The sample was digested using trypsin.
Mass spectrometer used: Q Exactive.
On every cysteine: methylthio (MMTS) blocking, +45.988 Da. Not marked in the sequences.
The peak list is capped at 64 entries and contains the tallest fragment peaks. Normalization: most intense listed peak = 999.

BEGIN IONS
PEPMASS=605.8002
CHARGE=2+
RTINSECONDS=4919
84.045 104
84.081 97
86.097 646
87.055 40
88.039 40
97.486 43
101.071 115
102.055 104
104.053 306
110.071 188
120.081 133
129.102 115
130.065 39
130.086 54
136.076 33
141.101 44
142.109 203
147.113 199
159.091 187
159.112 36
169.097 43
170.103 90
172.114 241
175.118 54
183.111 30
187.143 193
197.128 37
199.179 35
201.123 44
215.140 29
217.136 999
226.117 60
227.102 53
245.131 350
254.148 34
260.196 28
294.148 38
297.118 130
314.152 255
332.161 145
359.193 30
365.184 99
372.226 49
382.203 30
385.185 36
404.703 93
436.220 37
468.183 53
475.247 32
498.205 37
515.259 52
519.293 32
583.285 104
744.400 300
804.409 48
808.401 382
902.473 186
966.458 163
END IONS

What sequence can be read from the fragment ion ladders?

Precursor (2+) at m/z 605.8002: neutral mass 1209.586 Da.

With water plus a proton (19.018) as the starting point, the y ladder from the C-terminus reads:
y1 147.113: +128.095 = K
y2 294.148: +147.035 = M(+15.99)
y3 365.184: +71.036 = A
y4 436.220: +71.036 = A
y5 583.285: +147.065 = F
y7 808.401: +225.116 = a mass that would fit P + Q
y9 966.458: +158.057 = a mass that would fit A + S, or G + T
Remainder from the last y ion to MH+: 244.14 = a mass that would fit F + P, or L/I + M

b series, N-terminal end first, starting from the mass of a proton (1.007):
b2 245.131: +244.124 = a mass that would fit F + P, or L/I + M
b3 332.161: +87.030 = S

Across the two ladders, b 332.161 to the complement of y 808.401: 71.04 = A

That gives [gap 244.124]SA[gap 225.116]FAAM[+15.9949]K; these steps do not settle the rest.

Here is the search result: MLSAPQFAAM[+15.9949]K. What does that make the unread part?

Gap 244.124 -> ML (244.125)
Gap 225.116 -> PQ (225.111)
Its calculated mass is 1209.589 Da, and the precursor gives 1209.586.

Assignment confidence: 99%
Fragment annotation: 84.045 -> immonium Q-NH3, 84.081 -> immonium K-NH3, 86.097 -> immonium L/I, 101.071 -> immonium Q, 104.053 -> immonium M, 120.081 -> immonium F, 129.102 -> y1-H2O, 130.086 -> y1-NH3, 141.101 -> internal-AP-CO, 147.113 -> y1, 169.097 -> internal-AP, 183.111 -> internal-LS-H2O, 201.123 -> internal-LS, 217.136 -> a2, 226.117 -> internal-PQ, 245.131 -> b2, 294.148 -> y2, 314.152 -> b3-H2O, 332.161 -> b3, 365.184 -> y3, 385.185 -> b4-H2O, 404.703 -> y7^2, 436.220 -> y4, 515.259 -> internal-PQFAA, 519.293 -> y5-CH4SO, 583.285 -> y5, 744.400 -> y7-CH4SO, 808.401 -> y7, 902.473 -> y9-CH4SO, 966.458 -> y9